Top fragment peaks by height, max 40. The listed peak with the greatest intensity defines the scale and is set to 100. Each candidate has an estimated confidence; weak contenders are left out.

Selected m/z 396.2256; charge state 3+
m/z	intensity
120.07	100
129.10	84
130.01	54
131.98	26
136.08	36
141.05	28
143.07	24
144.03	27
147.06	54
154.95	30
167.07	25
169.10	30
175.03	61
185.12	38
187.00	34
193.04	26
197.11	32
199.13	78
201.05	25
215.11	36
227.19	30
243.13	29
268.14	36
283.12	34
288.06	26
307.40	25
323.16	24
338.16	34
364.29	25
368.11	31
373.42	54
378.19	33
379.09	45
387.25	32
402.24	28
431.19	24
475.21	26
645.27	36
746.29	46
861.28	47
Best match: LIVDTGLHYR 99%
PTMs: none
Monoisotopic mass: 1185.6506 Da
Share of listed intensity explained: 31%
Backbone bonds with an ion: 7 of 9
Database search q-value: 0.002
Observed mass: 1185.655 Da
Interpreted peaks: imm. Y (136.08); y1 (175.03); a2 (199.13); b2 (227.19); y7^3 (288.06); y5^2 (323.16); y2 (338.16); y7^2 (431.19); y3 (475.21); y5 (645.27); y6 (746.29); y7 (861.28)

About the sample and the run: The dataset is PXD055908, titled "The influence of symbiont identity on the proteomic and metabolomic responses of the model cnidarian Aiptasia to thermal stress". The sample was prepared from Exaiptasia diaphana. Recorded for this sample: material: host tissue fraction (symbionts removed). Protease used: trypsin. Recorded with HCD fragmentation (instrument: Orbitrap Fusion Lumos). Fragment tolerance: 0.5 m/z.